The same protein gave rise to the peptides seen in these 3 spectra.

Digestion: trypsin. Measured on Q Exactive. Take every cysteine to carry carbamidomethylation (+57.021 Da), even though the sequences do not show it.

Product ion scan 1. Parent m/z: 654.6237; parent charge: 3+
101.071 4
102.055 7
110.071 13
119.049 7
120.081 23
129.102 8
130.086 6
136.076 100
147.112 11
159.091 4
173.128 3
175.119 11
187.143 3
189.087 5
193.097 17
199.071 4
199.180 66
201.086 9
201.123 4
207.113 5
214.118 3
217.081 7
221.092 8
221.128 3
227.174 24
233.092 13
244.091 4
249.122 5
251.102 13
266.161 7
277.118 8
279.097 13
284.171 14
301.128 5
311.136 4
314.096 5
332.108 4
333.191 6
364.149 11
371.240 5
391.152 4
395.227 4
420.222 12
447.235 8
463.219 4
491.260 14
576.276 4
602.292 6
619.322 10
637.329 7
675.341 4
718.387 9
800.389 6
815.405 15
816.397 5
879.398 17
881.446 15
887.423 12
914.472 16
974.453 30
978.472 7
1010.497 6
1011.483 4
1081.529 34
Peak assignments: y1+ 147.112 | y2+ 284.171 | y3+ 447.235 | y4+ 576.276 | y5+ 675.341 | y7+ 879.398 | y8+ 978.472 | b2+ 279.097 | y1-H2O+ 129.102 | y1-NH3+ 130.086 | y2-H2O+ 266.161 | y7-CH4SO+ 815.405 | y8-CH4SO+ 914.472 | a2+ 251.102 | internal DSE-H2O 314.096 | internal DSE 332.108 | internal SEF 364.149 | imm(E) 102.055 | imm(H) 110.071 | imm(F) 120.081 | imm(Y) 136.076
Best hit: YDSEFENVVGM[Oxidation]VEYHK - very high
Further peaks fit a co-eluting peptide: LIAEYVQASWK, charge 2, m/z 654.35; its peaks: b2+ 227.174 | y2+ 333.191 | y3+ 420.222 | y4+ 491.260 | y5+ 619.322 | y6+ 718.387 | y7+ 881.446 | y8+ 1010.497 | y9+ 1081.529

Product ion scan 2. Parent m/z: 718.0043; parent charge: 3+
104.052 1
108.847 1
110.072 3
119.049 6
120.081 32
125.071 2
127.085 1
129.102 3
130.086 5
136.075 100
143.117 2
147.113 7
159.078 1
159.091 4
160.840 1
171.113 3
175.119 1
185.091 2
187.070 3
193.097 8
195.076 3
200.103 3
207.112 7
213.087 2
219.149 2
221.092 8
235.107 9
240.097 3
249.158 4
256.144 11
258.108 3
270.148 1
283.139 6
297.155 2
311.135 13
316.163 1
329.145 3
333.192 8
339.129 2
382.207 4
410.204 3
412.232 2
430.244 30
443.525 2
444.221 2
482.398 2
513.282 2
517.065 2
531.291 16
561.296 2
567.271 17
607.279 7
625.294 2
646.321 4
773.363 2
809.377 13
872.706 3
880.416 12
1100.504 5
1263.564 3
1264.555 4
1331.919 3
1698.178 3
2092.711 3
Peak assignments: y1+ 147.113 | y2+ 333.192 | y3+ 430.244 | y4+ 531.291 | y5+ 646.321 | y6+ 809.377 | y7+ 880.416 | y9+ 1100.504 | y10+ 1263.564 | b2+ 187.070 | b3+ 258.108 | b4+ 329.145 | y1-H2O+ 129.102 | y1-NH3+ 130.086 | y2-NH3+ 316.163 | y3-H2O+ 412.232 | y3-NH3++ 207.112 | y4-H2O+ 513.282 | b3-H2O+ 240.097 | b4-H2O+ 311.135 | b5-H2O+ 410.204 | b8-H2O+ 625.294 | a2+ 159.078 | internal AV-CO 143.117 | internal AV 171.113 | internal YG-CO 193.097 | internal GAA 200.103 | internal YG 221.092 | internal YA 235.107 | imm(F) 120.081 | imm(Y) 136.075 | imm(W) 159.091
Best hit: EGAAVGGTFVYGYAYDTPWK - very high

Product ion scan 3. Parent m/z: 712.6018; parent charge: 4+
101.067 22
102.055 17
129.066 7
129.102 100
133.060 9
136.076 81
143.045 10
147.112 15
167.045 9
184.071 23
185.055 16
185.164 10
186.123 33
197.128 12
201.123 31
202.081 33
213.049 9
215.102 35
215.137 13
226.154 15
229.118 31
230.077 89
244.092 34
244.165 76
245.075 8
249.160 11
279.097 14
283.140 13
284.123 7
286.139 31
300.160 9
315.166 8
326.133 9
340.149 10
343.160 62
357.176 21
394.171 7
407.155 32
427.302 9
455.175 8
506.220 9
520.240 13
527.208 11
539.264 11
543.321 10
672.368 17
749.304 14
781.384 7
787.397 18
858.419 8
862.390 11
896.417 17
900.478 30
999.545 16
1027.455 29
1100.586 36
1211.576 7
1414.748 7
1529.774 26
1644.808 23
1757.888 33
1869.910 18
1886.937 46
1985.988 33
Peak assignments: y1+ 147.112 | y2+ 244.165 | y5+ 543.321 | y6+ 672.368 | y7+ 787.397 | y8+ 900.478 | y9+ 999.545 | y10+ 1100.586 | y13+ 1414.748 | y14+ 1529.774 | y15+ 1644.808 | y16+ 1757.888 | y17+ 1886.937 | y18+ 1985.988 | y21+++ 781.384 | b2+ 230.077 | b3+ 343.160 | b4+ 506.220 | b6+ 749.304 | b7+ 862.390 | y1-H2O+ 129.102 | y2-H2O+ 226.154 | y17-NH3+ 1869.910 | b2-NH3+ 213.049 | b3-NH3+ 326.133 | a2+ 202.081 | a3+ 315.166 | internal GK 186.123 | internal TV 201.123 | internal DI 229.118 | internal DQ 244.092 | internal DE 245.075 | internal YD 279.097 | internal DQL 357.176 | internal YDQ 407.155 | internal IYDQ 520.240 | imm(E) 102.055 | imm(Y) 136.076
Best hit: NDIYDQLVELDDEGKTVLDENGKPK - very high
Further peaks fit a co-eluting peptide: VDALMDEINFMK, charge 2, m/z 713.34; its peaks: b2+ 215.102 | b3+ 286.139 | y4+ 539.264 | y7+ 896.417 | y8+ 1027.455 | y10+ 1211.576

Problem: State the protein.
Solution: Solute-binding protein family 5 domain-containing protein (HMPREF9195_01701, A0AA87NNS8, Treponema medium).

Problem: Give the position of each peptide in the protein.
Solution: EGAAVGGTFVYGYAYDTPWK (51-70), YDSEFENVVGMVEYHK (157-172), NDIYDQLVELDDEGKTVLDENGKPK (295-319).

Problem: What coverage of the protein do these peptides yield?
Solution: In residues: 61 of 613, or 10%.